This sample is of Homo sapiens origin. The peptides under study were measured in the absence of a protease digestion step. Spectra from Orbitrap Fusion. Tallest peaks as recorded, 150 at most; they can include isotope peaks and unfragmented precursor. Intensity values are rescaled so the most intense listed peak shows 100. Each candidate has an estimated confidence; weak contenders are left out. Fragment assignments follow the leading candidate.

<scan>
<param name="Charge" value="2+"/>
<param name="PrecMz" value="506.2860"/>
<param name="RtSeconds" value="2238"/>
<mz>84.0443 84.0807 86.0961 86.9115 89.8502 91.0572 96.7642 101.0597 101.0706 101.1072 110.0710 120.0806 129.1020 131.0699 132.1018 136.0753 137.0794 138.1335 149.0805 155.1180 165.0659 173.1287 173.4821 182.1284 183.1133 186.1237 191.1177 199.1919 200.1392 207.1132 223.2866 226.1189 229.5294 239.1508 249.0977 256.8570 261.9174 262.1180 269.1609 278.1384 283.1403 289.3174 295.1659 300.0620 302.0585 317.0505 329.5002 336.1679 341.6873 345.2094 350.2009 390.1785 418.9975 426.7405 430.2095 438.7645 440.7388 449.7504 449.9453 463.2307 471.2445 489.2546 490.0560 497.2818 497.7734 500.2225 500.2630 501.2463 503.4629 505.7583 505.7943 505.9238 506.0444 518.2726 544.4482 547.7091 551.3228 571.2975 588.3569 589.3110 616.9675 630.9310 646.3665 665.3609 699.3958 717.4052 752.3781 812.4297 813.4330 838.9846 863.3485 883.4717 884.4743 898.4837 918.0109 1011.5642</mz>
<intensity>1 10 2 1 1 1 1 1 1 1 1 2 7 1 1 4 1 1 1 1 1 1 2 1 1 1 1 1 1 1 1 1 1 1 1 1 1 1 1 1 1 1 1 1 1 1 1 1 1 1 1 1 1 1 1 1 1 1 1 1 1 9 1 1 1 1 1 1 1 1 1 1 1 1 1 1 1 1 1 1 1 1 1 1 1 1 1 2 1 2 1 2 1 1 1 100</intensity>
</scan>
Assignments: y1 = 132.1018, y2 = 295.1659, y5 = 551.3228, y6 = 665.3609, y7 = 812.4297, y8 = 883.4717, b2 = 200.1392, b5 = 518.2726, b6 = 646.3665, b7 = 717.4052, b8²⁺ = 440.7388, b2-H2O = 182.1284, b2-NH3 = 183.1133, b5-H2O = 500.2630, b5-NH3 = 501.2463, b7-H2O = 699.3958, b7-H2O²⁺ = 350.2009, a1 = 101.1072, precursor-H2O²⁺ = 497.2818, precursor-NH3²⁺ = 497.7734, precursor = 1011.5642, imm(K-NH3) = 84.0807, imm(L/I) = 86.0961, imm(F) = 120.0806, imm(Y) = 136.0753, imm(Y) M+1 = 137.0794, y7 M+1 = 813.4330, y8 M+1 = 884.4743
Peptide: KAFNGKAYL (90%)
Formula: C48H74N12O12
Calculated monoisotopic mass: 1010.5549 Da
Share of listed intensity explained: 73%
Precursor neutral mass: 1010.557 Da
Order taken from the database: none